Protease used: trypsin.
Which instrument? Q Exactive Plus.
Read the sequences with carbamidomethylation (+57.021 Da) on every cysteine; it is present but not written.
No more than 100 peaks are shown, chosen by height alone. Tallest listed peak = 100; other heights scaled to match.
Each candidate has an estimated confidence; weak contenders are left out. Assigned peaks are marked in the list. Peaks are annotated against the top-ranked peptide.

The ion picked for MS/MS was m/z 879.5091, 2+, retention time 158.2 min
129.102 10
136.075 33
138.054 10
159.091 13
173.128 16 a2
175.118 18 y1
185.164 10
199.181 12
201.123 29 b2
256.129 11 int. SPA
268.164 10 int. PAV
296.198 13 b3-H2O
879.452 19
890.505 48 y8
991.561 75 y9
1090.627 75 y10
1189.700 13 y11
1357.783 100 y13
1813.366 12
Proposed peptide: LSLSPAVVTGFLSPTLR
Confidence in the match: 90%
Runners-up: nothing close
Modifications: none
Chemical formula: C81H136N20O23
Intensity explained: 77%
Bonds covered: 7 of 16
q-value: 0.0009
Organism: Plasmodium berghei